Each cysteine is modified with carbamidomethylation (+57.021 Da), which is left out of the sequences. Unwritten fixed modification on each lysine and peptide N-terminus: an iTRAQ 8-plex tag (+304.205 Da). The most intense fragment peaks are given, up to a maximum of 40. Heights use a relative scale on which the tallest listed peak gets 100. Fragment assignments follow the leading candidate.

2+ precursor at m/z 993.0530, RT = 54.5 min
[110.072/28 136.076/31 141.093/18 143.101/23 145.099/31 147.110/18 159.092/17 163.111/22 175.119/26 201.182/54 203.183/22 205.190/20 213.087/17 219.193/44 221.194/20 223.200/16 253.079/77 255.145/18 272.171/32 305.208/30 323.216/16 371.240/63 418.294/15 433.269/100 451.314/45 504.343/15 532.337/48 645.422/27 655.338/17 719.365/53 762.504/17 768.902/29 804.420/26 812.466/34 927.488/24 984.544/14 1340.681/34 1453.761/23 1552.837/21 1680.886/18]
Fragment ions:
y1	175.12
y2	272.17
y3	371.24
y7	812.47
y8	927.49
y12	1340.68
y13	1453.76
y14	1552.84
b1	433.27
b2	532.34
b3	645.42
y2-NH3	255.15
a2	504.34
parent-NH3++	984.54
ID: QVLGQLDDLVNDVPR
Certainty: 99%
Modifications: only the fixed ones; Molecular formula: C79[13C]7H145N24[15N]O28; Calculated monoisotopic mass: 1984.0896 Da; Error: +0.9 ppm; Matched intensity: 40%; Bonds covered: 8 of 14

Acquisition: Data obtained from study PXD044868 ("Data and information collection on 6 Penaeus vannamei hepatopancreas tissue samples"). Organism of origin: Penaeus vannamei. Experimental condition: material: hepatopancreas; treatment: white spot syndrome virus infection; time: 12 h post infection. The peptides come from proteins digested with trypsin. Instrument | Q Exactive HF.